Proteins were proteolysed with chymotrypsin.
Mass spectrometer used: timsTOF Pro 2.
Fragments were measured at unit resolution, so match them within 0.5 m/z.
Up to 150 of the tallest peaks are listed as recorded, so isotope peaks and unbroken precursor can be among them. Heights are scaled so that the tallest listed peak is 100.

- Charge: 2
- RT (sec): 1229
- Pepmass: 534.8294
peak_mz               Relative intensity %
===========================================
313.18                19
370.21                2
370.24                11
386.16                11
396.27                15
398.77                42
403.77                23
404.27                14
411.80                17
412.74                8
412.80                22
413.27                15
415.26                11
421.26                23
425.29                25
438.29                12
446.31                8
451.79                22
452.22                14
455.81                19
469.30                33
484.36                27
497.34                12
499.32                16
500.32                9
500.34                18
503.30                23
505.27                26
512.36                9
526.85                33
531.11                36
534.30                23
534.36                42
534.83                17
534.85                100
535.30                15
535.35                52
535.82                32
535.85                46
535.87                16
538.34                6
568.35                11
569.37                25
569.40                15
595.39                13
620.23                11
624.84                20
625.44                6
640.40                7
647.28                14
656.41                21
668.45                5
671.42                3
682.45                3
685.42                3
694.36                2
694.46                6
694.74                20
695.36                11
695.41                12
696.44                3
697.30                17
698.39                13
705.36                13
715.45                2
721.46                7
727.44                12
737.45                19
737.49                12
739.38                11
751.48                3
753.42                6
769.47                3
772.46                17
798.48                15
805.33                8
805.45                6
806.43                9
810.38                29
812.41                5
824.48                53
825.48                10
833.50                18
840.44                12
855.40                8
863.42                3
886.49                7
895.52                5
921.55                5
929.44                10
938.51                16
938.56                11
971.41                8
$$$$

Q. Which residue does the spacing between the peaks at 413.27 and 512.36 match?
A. Subtraction gives 99.09, which matches the residue mass of valine (V) (99.07).

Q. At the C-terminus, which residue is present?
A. Leucine or isoleucine, symbol L/I.

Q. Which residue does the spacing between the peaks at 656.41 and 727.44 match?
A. Observed difference: 71.03. Matching residue: alanine (A). Residue mass: 71.04.

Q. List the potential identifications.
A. RGKAVGPASIL, 0.99

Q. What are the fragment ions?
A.
* 824.48 = b9
* 569.37 = b6
* 656.41 = y7
* 737.45 = b8
* 500.34 = y5
* 396.27 = b4-17
* 413.27 = b4
* 727.44 = y8
* 825.48 = b9 M+1
* 512.36 = b5
* 806.43 = b9-18
* 855.40 = y9
* 895.52 = y10-17

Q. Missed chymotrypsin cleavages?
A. No missed cleavages.